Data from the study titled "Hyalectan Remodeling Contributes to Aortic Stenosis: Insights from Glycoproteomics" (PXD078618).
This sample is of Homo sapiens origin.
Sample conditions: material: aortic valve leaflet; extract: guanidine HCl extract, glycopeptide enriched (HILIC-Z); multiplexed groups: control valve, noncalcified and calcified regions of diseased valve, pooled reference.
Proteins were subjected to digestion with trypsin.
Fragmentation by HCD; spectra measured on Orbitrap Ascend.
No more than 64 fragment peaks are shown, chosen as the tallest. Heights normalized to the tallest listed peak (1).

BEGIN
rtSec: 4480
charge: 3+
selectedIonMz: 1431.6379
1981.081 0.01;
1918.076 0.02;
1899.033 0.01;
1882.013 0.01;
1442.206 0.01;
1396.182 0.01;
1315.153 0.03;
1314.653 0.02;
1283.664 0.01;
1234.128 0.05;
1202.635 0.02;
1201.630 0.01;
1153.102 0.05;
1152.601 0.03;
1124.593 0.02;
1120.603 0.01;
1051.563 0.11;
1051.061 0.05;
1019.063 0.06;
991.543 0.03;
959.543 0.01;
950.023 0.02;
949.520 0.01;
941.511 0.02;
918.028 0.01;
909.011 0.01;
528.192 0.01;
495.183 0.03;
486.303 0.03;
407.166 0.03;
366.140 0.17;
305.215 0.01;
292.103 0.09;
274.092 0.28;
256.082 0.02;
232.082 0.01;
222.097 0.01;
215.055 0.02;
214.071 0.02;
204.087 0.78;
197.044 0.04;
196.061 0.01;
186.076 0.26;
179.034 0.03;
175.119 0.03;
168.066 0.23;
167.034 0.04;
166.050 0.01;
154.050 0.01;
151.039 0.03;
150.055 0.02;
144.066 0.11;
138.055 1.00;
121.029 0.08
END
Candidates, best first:
1. [TMTpro]-M[Oxidation]IENGSLSFLPTLR plus an N-glycan near 2394 Da; its composition is open, taking the precursor as the M+1 isotope peak, probable
Identified fragments: {"138.055": "ox HexNAc fragment", "144.066": "ox HexNAc fragment", "168.066": "ox HexNAc-2H2O", "175.119": "y1", "186.076": "ox HexNAc-H2O", "204.087": "ox HexNAc", "305.215": "intact tag", "366.140": "ox HexHexNAc", "486.303": "y4", "528.192": "ox Hex2HexNAc", "949.520": "Y0 2+", "950.023": "Y0 2+ M+1", "1051.061": "Y1 2+", "1051.563": "Y1 2+ M+1", "1124.593": "a8", "1152.601": "b8", "1314.653": "Y4 2+", "1315.153": "Y4 2+ M+1"}